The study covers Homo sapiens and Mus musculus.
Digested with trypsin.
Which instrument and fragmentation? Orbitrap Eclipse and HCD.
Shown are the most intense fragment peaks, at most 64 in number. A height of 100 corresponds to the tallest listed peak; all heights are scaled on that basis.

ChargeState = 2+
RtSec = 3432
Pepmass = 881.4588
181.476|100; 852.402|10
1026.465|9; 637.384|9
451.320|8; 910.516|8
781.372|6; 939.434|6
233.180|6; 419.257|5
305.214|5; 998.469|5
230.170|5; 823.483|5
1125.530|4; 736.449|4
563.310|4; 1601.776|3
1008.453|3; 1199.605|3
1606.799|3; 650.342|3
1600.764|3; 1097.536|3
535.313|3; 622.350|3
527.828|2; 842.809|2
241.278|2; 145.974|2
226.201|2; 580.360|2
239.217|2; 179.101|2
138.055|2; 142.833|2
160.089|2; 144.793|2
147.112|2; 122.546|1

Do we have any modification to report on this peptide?
Yes. Mods: a TMTpro tag on the N-terminus and a TMTpro tag on K12.

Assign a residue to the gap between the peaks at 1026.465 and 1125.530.
The residue mass of valine (V) is 99.068, which matches the gap of 99.065.

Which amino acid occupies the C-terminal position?
K, that is, lysine.

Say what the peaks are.
y1 = 451.320, y2 = 580.360, y3 = 637.384, y4 = 736.449, y5 = 823.483, y6 = 910.516, y9 = 1199.605, b1 = 419.257, b3 = 563.310, b4 = 650.342, b6 = 852.402, b7 = 939.434, b8 = 1026.465, b9 = 1125.530, b8-H2O = 1008.453, a3 = 535.313, a4 = 622.350, a8 = 998.469, a9 = 1097.536, intact tag = 305.214

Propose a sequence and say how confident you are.
[+304.2071]-NGSSSDSSVGEK[+304.2071], 99%

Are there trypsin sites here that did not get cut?
The peptide contains none.

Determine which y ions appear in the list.
y1, y2, y3, y4, y5, y6 and y9.

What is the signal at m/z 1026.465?
The ion b8 gives the peak at m/z 1026.465; it corresponds to the first 8 residues (NGSSSDSS), charge 1+.

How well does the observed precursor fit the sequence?
Theory gives m/z 881.4592; the error is then -0.4 ppm.